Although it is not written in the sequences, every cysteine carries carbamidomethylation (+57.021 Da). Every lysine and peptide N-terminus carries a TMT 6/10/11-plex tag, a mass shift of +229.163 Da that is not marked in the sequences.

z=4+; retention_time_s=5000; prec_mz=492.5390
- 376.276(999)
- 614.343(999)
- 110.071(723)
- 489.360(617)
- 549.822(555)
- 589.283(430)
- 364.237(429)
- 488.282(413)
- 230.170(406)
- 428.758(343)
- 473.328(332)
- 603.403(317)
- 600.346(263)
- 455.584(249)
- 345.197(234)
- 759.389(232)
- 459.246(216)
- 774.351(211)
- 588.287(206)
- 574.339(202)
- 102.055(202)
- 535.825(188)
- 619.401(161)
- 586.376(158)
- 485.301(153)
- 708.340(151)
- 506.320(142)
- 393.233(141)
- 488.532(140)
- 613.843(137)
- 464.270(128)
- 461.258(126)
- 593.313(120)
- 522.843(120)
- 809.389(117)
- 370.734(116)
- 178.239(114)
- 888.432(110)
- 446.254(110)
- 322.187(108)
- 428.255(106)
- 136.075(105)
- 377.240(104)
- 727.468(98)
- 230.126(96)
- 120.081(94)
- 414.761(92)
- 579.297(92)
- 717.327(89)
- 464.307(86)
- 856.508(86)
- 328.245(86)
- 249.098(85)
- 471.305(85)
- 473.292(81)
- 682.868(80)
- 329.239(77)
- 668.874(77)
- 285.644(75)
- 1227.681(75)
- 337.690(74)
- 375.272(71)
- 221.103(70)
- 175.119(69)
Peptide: RILDEIEEHNIK
ID confidence: very strong, 99%
Other possibilities: none in contention
Elemental formula: C81[13C]8H149N21[15N]2O26
Precursor mass error: +0.8 ppm
Bond coverage: 8 of 11
Protein match: Septin (SEPTIN2, A0ABI7XG04)
Protein positions: 241-252
Stretches of unproven order: R1-D4
Labelled peaks: E immonium = 102.055, H immonium = 110.071, intact tag = 230.170, b4++ = 364.237, y4++ = 370.734, y1 = 376.276, b5++ = 428.758, b9+++ = 455.584, b6++ = 485.301, precursor-NH3++++ = 488.282, precursor-NH3++++ isotope = 488.532, y2 = 489.360, b7++ = 549.822, y3-NH3 = 586.376, y3 = 603.403, b8++ = 614.343, b9++ = 682.868, b4 = 727.468, b5 = 856.508, b8 = 1227.681

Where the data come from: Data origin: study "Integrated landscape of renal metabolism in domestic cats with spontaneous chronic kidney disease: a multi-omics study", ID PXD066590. The sample comes from Felis catus. Experimental condition: material: kidney medulla. Proteolysis was carried out with trypsin. The measurements were made on Orbitrap Fusion Lumos.